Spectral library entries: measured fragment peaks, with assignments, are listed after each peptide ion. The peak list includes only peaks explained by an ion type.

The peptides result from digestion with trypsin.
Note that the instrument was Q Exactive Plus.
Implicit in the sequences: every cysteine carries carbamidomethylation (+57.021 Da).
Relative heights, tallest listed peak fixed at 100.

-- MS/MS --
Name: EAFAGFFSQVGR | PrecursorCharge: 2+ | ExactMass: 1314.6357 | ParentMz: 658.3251
[102.0551,3%] a1+
[120.0806,100%] imm F
[173.0916,19%] a2+
[175.1190,11%] y1+
[183.0763,8%] b2-H2O+
[191.1172,11%] int. AF-CO
[201.0865,43%] b2+
[219.1122,13%] int. AF
[232.1396,13%] y2+
[276.1333,7%] int. FAG
[330.1433,22%] b3-H2O+
[331.2071,8%] y3+
[348.1529,19%] b3+
[401.1812,11%] b4-H2O+
[458.1986,13%] b5-H2O+
[459.2650,6%] y4+
[476.2122,10%] b5+
[546.2987,28%] y5+
[605.2650,3%] b6-H2O+
[693.3649,47%] y6+
[840.4344,20%] y7+
[897.4544,84%] y8+
[968.4908,56%] y9+
[1115.5579,10%] y10+
Chance of being right: 99%

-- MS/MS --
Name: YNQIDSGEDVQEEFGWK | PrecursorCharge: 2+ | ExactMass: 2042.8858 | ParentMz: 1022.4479
[147.1122,9%] y1+
[214.1545,8%] int. QI-CO
[242.1489,6%] int. QI
[243.1079,25%] int. NQ
[261.0861,6%] b2-NH3+
[278.1128,54%] b2+
[333.1900,9%] y2+
[356.1931,6%] int. NQI
[389.1444,28%] b3-NH3+
[390.2136,26%] y3+
[406.1704,99%] b3+
[519.2593,8%] b4+
[537.2842,39%] y4+
[634.2871,8%] b5+
[666.3219,32%] y5+
[795.3656,26%] y6+
[875.3911,11%] y15-NH3++
[906.4038,11%] y7-NH3+
[923.4180,30%] y7+
[1137.5226,28%] y9+
[1266.5654,9%] y10+
[1267.5613,12%] y10+ M+1
[1323.5850,32%] y11+
[1324.5793,32%] y11+ M+1
[1410.6090,48%] y12+
[1525.6375,100%] y13+
[1638.7156,39%] y14+
Chance of being right: 99%

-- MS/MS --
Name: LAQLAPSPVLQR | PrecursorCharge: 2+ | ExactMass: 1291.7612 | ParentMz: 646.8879
[101.0697,15%] imm Q
[157.1326,3%] a2+
[175.1183,4%] y1+
[185.1280,9%] b2+
[200.1018,5%] int. AQ
[214.1545,3%] int. QL-CO
[242.1489,5%] int. QL
[313.1859,31%] b3+
[384.2232,11%] int. AQLA
[398.7349,3%] y7++
[409.2431,3%] b4-NH3+
[426.2708,7%] b4+
[469.3116,4%] a5+
[497.3075,8%] b5+
[545.8198,5%] y10-H2O++
[612.3809,5%] y5+
[796.4651,100%] y7+
[867.5018,27%] y8+
[980.5835,13%] y9+
Chance of being right: 99%